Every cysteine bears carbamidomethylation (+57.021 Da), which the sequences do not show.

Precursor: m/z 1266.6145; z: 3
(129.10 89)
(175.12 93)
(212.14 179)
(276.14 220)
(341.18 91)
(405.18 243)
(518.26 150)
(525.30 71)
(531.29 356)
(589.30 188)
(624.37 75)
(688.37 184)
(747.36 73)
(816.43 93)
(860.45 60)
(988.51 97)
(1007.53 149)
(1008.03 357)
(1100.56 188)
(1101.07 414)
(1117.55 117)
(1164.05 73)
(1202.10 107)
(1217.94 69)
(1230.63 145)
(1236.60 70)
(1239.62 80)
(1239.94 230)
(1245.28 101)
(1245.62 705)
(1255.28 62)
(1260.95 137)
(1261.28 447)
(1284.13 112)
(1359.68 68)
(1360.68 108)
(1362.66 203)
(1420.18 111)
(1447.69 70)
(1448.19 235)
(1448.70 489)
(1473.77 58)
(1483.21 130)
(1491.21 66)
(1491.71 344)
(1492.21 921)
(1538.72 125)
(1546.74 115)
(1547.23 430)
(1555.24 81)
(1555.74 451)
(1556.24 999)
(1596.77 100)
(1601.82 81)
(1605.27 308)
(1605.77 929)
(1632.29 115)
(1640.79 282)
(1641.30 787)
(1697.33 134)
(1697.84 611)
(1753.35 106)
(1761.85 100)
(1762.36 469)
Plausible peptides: not identified

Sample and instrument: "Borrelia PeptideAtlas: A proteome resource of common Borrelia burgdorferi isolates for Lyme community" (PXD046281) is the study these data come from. The biological material was derived from Borreliella burgdorferi. Conditions of this sample: run type: fraction series; strain: B31-5A4; extract: total proteome, high pH reversed-phase fractionation; fraction: fraction 2.